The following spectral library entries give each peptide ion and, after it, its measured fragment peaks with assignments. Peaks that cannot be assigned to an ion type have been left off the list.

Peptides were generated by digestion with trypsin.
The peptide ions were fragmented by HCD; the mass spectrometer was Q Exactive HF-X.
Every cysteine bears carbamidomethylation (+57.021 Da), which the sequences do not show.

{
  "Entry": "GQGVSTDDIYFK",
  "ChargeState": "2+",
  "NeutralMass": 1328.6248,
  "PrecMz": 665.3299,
  "data": {"120.083": [0.07, "F immonium"],"129.104": [0.31, "y1-H2O"],"130.088": [0.09, "y1-NH3"],"136.078": [0.15, "Y immonium"],"147.115": [0.25, "y1"],"157.100": [0.07, "internal GV"],"158.094": [0.06, "a2"],"169.063": [0.61, "b2-NH3"],"186.090": [1.00, "b2"],"226.085": [0.17, "b3-NH3"],"243.112": [0.77, "b3"],"277.157": [0.07, "y2-NH3"],"294.186": [0.31, "y2"],"314.187": [0.29, "a4"],"325.154": [0.07, "b4-NH3"],"342.182": [0.10, "b4"],"344.150": [0.04, "internal DDI"],"419.147": [0.13, "internal STDD"],"457.251": [0.49, "y3"],"530.266": [0.10, "b6"],"570.337": [0.18, "y4"],"685.365": [0.15, "y5"],"800.393": [0.15, "y6"],"970.467": [0.04, "y8-H2O"],"988.475": [0.96, "y8"],"1087.543": [0.11, "y9"],"1144.568": [0.56, "y10"]}
}
Estimated confidence: 99%

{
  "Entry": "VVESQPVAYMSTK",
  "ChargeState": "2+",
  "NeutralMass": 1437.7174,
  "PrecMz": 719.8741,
  "data": {"101.073": [0.10, "Q immonium"],"129.105": [0.12, "y1-H2O"],"130.088": [0.05, "y1-NH3"],"136.077": [0.05, "Y immonium"],"147.115": [0.06, "y1"],"171.152": [0.68, "a2"],"199.075": [0.08, "internal ES-H2O"],"199.147": [0.61, "b2"],"201.126": [0.11, "internal VE-CO"],"216.101": [0.14, "internal SQ"],"217.084": [0.05, "internal ES"],"229.122": [0.08, "internal VE"],"327.134": [0.15, "internal ESQ-H2O"],"328.191": [0.19, "b3"],"335.197": [0.08, "y3"],"345.147": [0.09, "internal ESQ"],"397.213": [0.06, "b4-H2O"],"415.225": [0.07, "b4"],"431.234": [0.05, "internal PVAY"],"444.215": [0.11, "internal VESQ"],"448.738": [0.09, "y8^2"],"466.244": [0.10, "y4"],"525.273": [0.05, "b5-H2O"],"629.306": [0.10, "y5"],"700.345": [0.15, "y6"],"896.467": [1.00, "y8"],"1007.507": [0.06, "y9-NH3"],"1024.525": [0.06, "y9"],"1111.557": [0.21, "y10"],"1240.603": [0.25, "y11"]}
}
Estimated confidence: 99%

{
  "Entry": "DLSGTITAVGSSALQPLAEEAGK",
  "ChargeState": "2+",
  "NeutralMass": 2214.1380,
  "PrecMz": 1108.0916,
  "data": {"187.111": [0.06, "y2-NH3"],"201.126": [0.07, "a2"],"204.138": [0.08, "y2"],"229.122": [0.08, "b2"],"275.175": [0.10, "y3"],"404.219": [0.11, "y4"],"456.215": [0.27, "b5-H2O"],"474.224": [0.11, "b5"],"533.263": [0.14, "y5"],"569.301": [0.21, "b6-H2O"],"587.316": [0.07, "b6"],"604.307": [0.13, "y6"],"611.310": [0.06, "internal PLAEEA"],"670.350": [0.16, "b7-H2O"],"688.353": [0.08, "b7"],"741.386": [0.20, "b8-H2O"],"759.389": [0.25, "b8"],"796.432": [0.07, "y8-H2O"],"814.442": [1.00, "y8"],"840.458": [0.17, "b9-H2O"],"858.467": [0.12, "b9"],"925.477": [0.11, "y9-NH3"],"942.504": [0.16, "y9"],"1055.592": [0.17, "y10"],"1126.632": [0.14, "y11"],"1213.655": [0.16, "y12"],"1300.692": [0.17, "y13"],"1357.716": [0.78, "y14"],"1456.782": [0.27, "y15"],"1527.817": [0.16, "y16"],"1628.882": [0.18, "y17"]}
}
Estimated confidence: 99%